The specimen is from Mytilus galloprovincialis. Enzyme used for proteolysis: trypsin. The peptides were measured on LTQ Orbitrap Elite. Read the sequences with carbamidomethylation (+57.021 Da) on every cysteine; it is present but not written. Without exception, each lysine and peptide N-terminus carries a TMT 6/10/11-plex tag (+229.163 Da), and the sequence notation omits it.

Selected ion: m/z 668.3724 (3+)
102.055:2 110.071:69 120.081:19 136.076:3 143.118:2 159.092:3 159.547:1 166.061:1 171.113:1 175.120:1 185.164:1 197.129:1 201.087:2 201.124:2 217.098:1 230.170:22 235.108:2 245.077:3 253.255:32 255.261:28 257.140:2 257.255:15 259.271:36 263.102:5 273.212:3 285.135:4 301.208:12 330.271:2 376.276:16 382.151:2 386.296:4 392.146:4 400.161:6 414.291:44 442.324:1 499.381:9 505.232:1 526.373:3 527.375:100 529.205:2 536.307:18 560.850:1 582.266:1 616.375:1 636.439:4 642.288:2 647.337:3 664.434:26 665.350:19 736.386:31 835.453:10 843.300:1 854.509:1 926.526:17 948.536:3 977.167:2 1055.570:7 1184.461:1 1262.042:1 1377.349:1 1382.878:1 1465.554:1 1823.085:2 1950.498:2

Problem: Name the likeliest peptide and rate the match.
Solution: ALIHFDELVAECK, probability 99%

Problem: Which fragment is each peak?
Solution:
ion	m/z
immonium E	102.055
immonium H	110.071
immonium F	120.081
int VA-CO	143.118
int VA	171.113
int AE	201.087
whole tag	230.170
int FD-CO	235.108
int DE	245.077
int HF-CO	257.140
int FD	263.102
a(1)	273.212
int HF	285.135
b(1)	301.208
y(1)	376.276
a(2)	386.296
int FDE	392.146
int HFD	400.161
b(2)	414.291
a(3)	499.381
int FDEL	505.232
b(3)	527.375
int HFDE	529.205
y(2)	536.307
a(4)	636.439
y(3)-H2O	647.337
b(4)	664.434
y(3)	665.350
y(4)	736.386
y(5)	835.453
b(6)	926.526
y(6)	948.536
b(7)	1055.570

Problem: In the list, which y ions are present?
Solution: y1, y2, y3, y4, y5 and y6.

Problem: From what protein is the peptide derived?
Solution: Phosphoinositide phospholipase C (MGAL_10B076822, A0A8B6DQJ6), residues 948 to 960.

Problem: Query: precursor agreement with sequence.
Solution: Taking 668.3727 as the calculated m/z, the error equals -0.5 ppm.